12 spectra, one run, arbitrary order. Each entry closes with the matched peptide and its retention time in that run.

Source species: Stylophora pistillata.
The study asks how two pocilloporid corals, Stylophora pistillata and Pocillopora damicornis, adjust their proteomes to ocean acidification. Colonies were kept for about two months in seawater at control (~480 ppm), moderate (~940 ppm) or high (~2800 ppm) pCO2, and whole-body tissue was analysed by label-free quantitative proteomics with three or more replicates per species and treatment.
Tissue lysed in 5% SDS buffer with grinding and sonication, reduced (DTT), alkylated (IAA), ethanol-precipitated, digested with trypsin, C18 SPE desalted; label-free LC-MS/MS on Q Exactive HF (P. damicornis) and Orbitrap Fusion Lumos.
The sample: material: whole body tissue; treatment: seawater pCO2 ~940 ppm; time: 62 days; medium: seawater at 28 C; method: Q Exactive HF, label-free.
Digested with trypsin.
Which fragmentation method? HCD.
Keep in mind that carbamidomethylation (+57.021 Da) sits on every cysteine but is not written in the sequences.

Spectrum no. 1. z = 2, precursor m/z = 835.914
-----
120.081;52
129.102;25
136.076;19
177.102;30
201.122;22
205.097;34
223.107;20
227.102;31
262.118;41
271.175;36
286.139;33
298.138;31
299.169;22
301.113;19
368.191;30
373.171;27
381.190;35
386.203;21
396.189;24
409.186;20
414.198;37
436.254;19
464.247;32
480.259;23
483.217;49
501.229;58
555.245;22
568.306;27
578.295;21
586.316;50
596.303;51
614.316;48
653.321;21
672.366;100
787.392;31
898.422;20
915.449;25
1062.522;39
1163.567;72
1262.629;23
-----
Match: GFGFVTFQDPNSVQK [0.99]
Explained peaks:
672.366 → y6
787.392 → y7
915.449 → y8
1062.522 → y9
1163.567 → y10
1262.629 → y11
205.097 → b2
262.118 → b3
409.186 → b4
129.102 → y1-H2O
898.422 → y8-NH3
177.102 → a2
381.190 → a4
120.081 → imm. F
Retention time: 55.4 min

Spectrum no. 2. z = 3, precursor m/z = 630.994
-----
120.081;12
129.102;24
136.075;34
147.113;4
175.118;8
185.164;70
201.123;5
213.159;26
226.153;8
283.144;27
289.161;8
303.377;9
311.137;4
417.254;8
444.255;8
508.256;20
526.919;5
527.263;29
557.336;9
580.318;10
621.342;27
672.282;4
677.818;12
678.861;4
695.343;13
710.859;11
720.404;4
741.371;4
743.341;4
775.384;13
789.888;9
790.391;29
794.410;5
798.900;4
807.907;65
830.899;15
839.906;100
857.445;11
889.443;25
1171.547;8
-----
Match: LVEENRVDESVLSM(ox)VR [0.99]
Explained peaks:
175.118 → y1
508.256 → y4
621.342 → y5
720.404 → y6
710.859 → y12^2
775.384 → y13^2
839.906 → y14^2
889.443 → y15^2
213.159 → b2
1171.547 → b10
444.255 → y4-CH4SO
557.336 → y5-CH4SO
678.861 → y12-CH4SO^2
807.907 → y14-CH4SO^2
830.899 → y14-H2O^2
857.445 → y15-CH4SO^2
185.164 → a2
201.123 → int. LS
Retention time: 49.2 min

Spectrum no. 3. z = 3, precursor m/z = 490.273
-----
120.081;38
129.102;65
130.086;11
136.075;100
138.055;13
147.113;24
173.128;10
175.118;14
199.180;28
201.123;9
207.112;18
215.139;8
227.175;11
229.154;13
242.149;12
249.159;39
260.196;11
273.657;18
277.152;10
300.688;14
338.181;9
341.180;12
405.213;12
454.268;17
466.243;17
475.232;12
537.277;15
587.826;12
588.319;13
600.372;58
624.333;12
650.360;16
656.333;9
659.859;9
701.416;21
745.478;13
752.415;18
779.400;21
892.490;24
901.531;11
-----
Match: YLQYSITPDKIK [0.99]
Explained peaks:
147.113 → y1
260.196 → y2
600.372 → y5
300.688 → y5^2
701.416 → y6
901.531 → y8
277.152 → b2
405.213 → b3
129.102 → y1-H2O
130.086 → y1-NH3
587.826 → y10-H2O^2
588.319 → y10-NH3^2
249.159 → a2
173.128 → int. SI-CO
201.123 → int. SI
215.139 → int. IT
242.149 → int. LQ
341.180 → int. PDK
454.268 → int. PDKI
136.075 → imm. Y
Probably co-isolated: AM(ox)KQVAGSM(ox)KLELAQYR (4+, m/z 489.76): y1 175.118, y2 338.181, b4 475.232, y4 537.277, y5 650.360, y6 779.400, y7 892.490
Retention time: 48.5 min

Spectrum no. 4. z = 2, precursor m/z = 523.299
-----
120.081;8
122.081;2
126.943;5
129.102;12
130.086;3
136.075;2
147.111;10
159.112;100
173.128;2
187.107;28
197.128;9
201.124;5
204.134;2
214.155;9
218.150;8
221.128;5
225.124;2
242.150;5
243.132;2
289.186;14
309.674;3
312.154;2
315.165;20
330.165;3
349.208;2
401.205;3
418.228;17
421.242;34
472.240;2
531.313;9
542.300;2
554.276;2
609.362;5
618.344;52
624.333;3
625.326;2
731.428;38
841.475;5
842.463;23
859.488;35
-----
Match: SVQISLEAAK [0.99]
Explained peaks:
147.111 → y1
218.150 → y2
289.186 → y3
418.228 → y4
531.313 → y5
618.344 → y6
309.674 → y6^2
731.428 → y7
859.488 → y8
187.107 → b2
315.165 → b3
129.102 → y1-H2O
130.086 → y1-NH3
201.124 → y2-NH3
401.205 → y4-NH3
841.475 → y8-H2O
842.463 → y8-NH3
421.242 → y8-H2O^2
159.112 → a2
214.155 → int. QI-CO
225.124 → int. LE-H2O
242.150 → int. QI
243.132 → int. LE
312.154 → int. SLE-H2O
330.165 → int. SLE
Retention time: 26.6 min

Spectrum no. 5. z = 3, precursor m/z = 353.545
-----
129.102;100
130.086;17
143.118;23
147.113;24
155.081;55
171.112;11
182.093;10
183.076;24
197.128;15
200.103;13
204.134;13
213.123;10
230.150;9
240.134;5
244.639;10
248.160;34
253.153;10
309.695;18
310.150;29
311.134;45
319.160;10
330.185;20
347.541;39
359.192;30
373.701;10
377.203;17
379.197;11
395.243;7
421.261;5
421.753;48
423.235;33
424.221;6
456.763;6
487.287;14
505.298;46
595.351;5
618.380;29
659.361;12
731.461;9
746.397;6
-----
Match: QAQIIKETK [0.99]
Explained peaks:
147.113 → y1
248.160 → y2
377.203 → y3
505.298 → y4
253.153 → y4^2
618.380 → y5
309.695 → y5^2
731.461 → y6
200.103 → b2
456.763 → b8^2
129.102 → y1-H2O
130.086 → y1-NH3
230.150 → y2-H2O
359.192 → y3-H2O
487.287 → y4-H2O
244.639 → y4-NH3^2
421.261 → y7-H2O^2
421.753 → y7-NH3^2
182.093 → b2-H2O
183.076 → b2-NH3
310.150 → b3-H2O
311.134 → b3-NH3
423.235 → b4-H2O
424.221 → b4-NH3
347.541 → prec-H2O^3
Retention time: 4.5 min

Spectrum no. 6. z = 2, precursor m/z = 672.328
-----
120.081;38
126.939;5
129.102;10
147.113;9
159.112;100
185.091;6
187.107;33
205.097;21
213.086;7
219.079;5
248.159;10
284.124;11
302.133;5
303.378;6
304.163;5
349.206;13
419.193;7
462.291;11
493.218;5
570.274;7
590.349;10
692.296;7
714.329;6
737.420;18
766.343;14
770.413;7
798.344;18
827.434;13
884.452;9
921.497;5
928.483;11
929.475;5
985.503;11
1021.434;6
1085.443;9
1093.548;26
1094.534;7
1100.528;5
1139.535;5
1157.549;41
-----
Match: SVGDTM(ox)FQLTTK [0.99]
Explained peaks:
147.113 → y1
248.159 → y2
349.206 → y3
462.291 → y4
590.349 → y5
737.420 → y6
884.452 → y7
985.503 → y8
1100.528 → y9
1157.549 → y10
187.107 → b2
129.102 → y1-H2O
921.497 → y8-CH4SO
1093.548 → y10-CH4SO
1139.535 → y10-H2O
570.274 → y10-H2O^2
159.112 → a2
120.081 → imm. F
Retention time: 30.3 min

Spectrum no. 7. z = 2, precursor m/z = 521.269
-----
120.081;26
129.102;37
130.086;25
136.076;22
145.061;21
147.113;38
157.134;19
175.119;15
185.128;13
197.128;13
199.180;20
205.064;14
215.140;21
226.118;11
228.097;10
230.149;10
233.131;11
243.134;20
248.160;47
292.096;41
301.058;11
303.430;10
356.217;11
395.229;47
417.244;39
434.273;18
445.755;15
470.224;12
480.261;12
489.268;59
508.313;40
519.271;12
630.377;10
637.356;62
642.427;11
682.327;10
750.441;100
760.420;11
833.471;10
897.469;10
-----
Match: SGM(ox)LEIFTK [0.99]
Explained peaks:
147.113 → y1
248.160 → y2
395.229 → y3
508.313 → y4
637.356 → y5
750.441 → y6
897.469 → y7
145.061 → b2
292.096 → b3
129.102 → y1-H2O
130.086 → y1-NH3
230.149 → y2-H2O
833.471 → y7-CH4SO
228.097 → b3-CH4SO
470.224 → b5-CH4SO
489.268 → prec-CH4SO^2
205.064 → int. GM(ox)
215.140 → int. LE-CO
243.134 → int. LE
356.217 → int. LEI
120.081 → imm. F
Retention time: 32.0 min

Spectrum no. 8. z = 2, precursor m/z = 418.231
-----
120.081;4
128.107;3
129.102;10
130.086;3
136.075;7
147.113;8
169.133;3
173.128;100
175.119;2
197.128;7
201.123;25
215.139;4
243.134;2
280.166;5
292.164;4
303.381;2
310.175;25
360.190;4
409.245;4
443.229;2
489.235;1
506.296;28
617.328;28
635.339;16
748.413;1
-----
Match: SLEPVYK [0.99]
Explained peaks:
147.113 → y1
310.175 → y2
409.245 → y3
506.296 → y4
635.339 → y5
201.123 → b2
129.102 → y1-H2O
130.086 → y1-NH3
292.164 → y2-H2O
617.328 → y5-H2O
173.128 → a2
169.133 → int. PV-CO
197.128 → int. PV
215.139 → int. LE-CO
243.134 → int. LE
360.190 → int. PVY
489.235 → int. EPVY
136.075 → imm. Y
Retention time: 17.2 min

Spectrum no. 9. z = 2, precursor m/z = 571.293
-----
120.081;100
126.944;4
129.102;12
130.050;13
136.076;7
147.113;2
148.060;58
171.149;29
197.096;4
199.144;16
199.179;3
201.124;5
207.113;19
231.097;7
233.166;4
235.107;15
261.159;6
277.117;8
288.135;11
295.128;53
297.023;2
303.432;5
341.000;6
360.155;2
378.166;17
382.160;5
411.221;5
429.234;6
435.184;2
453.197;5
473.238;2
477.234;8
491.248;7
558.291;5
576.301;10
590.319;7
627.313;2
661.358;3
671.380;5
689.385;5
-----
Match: VVTEFIASFE [0.99]
Explained peaks:
148.060 → y1
295.128 → y2
382.160 → y3
453.197 → y4
199.144 → b2
429.234 → b4
576.301 → b5
689.385 → b6
130.050 → y1-H2O
277.117 → y2-H2O
435.184 → y4-H2O
411.221 → b4-H2O
558.291 → b5-H2O
671.380 → b6-H2O
171.149 → a2
201.124 → int. VT
207.113 → int. SF-CO
231.097 → int. TE
233.166 → int. FI-CO
235.107 → int. SF
261.159 → int. FI
360.155 → int. TEF-H2O
378.166 → int. TEF
477.234 → int. VTEF
491.248 → int. TEFI
120.081 → imm. F
Retention time: 65.2 min

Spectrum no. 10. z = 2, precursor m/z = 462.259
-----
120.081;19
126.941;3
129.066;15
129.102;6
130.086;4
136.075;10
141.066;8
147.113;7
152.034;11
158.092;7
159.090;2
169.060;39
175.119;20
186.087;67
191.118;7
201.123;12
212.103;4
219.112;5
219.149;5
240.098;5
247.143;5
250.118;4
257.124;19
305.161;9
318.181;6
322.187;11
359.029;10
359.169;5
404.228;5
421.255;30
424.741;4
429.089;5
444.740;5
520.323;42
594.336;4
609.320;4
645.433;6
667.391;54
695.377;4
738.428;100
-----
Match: GQAFVVFR [0.99]
Explained peaks:
175.119 → y1
322.187 → y2
421.255 → y3
520.323 → y4
667.391 → y5
738.428 → y6
186.087 → b2
257.124 → b3
305.161 → y2-NH3
404.228 → y3-NH3
169.060 → b2-NH3
240.098 → b3-NH3
158.092 → a2
191.118 → int. AF-CO
219.112 → int. AF
219.149 → int. FV-CO
247.143 → int. FV
318.181 → int. AFV
120.081 → imm. F
Retention time: 34.7 min

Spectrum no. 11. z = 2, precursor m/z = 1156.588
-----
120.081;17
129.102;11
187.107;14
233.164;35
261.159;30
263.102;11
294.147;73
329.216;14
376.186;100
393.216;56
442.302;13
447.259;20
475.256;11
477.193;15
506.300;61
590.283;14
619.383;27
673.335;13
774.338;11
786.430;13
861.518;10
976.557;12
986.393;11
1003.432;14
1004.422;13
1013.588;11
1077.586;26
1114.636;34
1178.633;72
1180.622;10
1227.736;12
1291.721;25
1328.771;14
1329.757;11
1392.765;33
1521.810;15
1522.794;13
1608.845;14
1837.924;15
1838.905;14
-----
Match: IFDVDNSETITTDELLLVM(ox)K [0.99]
Explained peaks:
294.147 → y2
393.216 → y3
506.300 → y4
619.383 → y5
861.518 → y7
1077.586 → y9
1178.633 → y10
1291.721 → y11
1392.765 → y12
1521.810 → y13
1608.845 → y14
1837.924 → y16
261.159 → b2
376.186 → b3
475.256 → b4
590.283 → b5
129.102 → y1-H2O
329.216 → y3-CH4SO
442.302 → y4-CH4SO
1013.588 → y9-CH4SO
1114.636 → y10-CH4SO
1328.771 → y12-CH4SO
774.338 → b7-NH3
1003.432 → b9-H2O
1004.422 → b9-NH3
233.164 → a2
447.259 → a4
263.102 → int. FD
120.081 → imm. F
Retention time: 70.1 min

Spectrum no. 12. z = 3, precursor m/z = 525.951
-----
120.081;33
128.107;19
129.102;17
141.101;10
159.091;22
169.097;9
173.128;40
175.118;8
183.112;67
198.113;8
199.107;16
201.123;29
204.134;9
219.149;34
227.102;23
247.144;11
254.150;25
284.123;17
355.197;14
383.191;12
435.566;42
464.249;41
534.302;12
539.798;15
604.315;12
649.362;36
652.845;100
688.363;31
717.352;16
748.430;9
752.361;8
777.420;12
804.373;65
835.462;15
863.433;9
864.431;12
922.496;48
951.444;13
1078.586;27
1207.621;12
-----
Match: VTAPEGVSSVGKPYGK [0.99]
Explained peaks:
204.134 → y2
464.249 → y4
649.362 → y6
748.430 → y7
835.462 → y8
922.496 → y9
1078.586 → y11
539.798 → y11^2
1207.621 → y12
604.315 → y12^2
652.845 → y13^2
435.566 → y13^3
688.363 → y14^2
201.123 → b2
129.102 → y1-H2O
183.112 → b2-H2O
254.150 → b3-H2O
173.128 → a2
141.101 → int. AP-CO
169.097 → int. AP
199.107 → int. PE-CO
227.102 → int. PE
284.123 → int. PEG
383.191 → int. PEGV
Retention time: 18.4 min